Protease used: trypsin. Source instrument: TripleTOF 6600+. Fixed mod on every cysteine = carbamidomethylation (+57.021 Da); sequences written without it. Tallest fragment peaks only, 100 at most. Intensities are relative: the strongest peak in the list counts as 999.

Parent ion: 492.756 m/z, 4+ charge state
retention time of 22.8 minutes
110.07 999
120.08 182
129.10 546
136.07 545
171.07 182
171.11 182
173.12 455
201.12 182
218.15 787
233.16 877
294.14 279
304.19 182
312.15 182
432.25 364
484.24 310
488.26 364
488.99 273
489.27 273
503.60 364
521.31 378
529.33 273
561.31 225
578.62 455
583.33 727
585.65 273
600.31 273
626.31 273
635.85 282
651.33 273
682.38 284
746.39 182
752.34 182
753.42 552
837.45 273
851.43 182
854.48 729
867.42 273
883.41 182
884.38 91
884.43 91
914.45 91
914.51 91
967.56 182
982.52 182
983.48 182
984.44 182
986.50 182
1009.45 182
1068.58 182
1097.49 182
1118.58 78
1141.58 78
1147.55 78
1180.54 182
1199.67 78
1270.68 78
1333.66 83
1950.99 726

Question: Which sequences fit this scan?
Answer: QSLMTHAMTLTAVHLDAK
ID confidence: 0.99

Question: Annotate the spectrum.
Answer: 110.07: imm. H, 129.10: y1-H2O+, 171.11: int(AV), 201.12: y2-NH3+, 218.15: y2+, 312.15: b3-NH3+, 488.26: parent-H2O++++, 503.60: y14+++, 583.33: y5+, 600.31: y11++, 635.85: y12++, 682.38: y6+, 746.39: y14-NH3++, 752.34: b7-NH3+, 753.42: y7+, 837.45: y8-NH3+, 854.48: y8+, 867.42: b16-NH3++, 967.56: y9+, 984.44: b9-NH3+, 1068.58: y10+, 1097.49: b10-NH3+, 1199.67: y11+, 1270.68: y12+